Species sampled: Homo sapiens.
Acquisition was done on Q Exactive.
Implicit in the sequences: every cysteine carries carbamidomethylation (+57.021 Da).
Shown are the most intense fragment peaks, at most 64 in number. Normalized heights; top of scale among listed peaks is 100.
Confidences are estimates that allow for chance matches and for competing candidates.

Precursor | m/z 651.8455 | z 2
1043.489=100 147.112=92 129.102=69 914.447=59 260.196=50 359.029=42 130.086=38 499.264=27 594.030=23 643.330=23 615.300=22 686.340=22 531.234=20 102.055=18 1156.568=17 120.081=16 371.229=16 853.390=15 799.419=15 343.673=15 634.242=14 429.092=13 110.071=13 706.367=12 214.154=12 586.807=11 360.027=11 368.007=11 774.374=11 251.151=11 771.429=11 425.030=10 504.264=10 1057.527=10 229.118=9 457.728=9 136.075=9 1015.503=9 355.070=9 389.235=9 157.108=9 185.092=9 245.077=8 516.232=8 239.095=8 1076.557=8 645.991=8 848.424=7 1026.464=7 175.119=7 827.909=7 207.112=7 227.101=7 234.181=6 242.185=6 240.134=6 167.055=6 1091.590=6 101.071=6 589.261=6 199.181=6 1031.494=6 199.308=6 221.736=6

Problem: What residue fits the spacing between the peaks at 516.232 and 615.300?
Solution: The match is valine (V): gap 99.068, residue mass 99.068.

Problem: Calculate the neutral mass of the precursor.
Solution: 1301.676 Da, i.e. (m/z − 1.00728) × 2.

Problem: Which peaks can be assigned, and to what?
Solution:
* 147.112 = y1
* 260.196 = y2
* 389.235 = y3
* 504.264 = y4
* 516.232 = b4
* 615.300 = b5
* 686.340 = b6
* 343.673 = b6++
* 799.419 = b7
* 914.447 = b8
* 457.728 = b8++
* 1043.489 = b9
* 1156.568 = b10
* 129.102 = y1-H2O
* 130.086 = y1-NH3
* 242.185 = y2-H2O
* 371.229 = y3-H2O
* 1057.527 = y9-H2O
* 1026.464 = b9-NH3
* 771.429 = a7
* 1015.503 = a9
* 643.330 = precursor-NH3++
* 229.118 = int. LD
* 245.077 = int. DE
* 101.071 = imm. Q
* 102.055 = imm. E

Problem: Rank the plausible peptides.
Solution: RACQVALDEIK
Assignment confidence: 99%

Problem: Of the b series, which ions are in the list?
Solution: b4, b5, b6, b7, b8, b9 and b10.

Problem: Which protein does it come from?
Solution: Brefeldin A-inhibited guanine nucleotide-exchange protein 2 (ARFGEF2, Q9Y6D5), residues 34 to 44.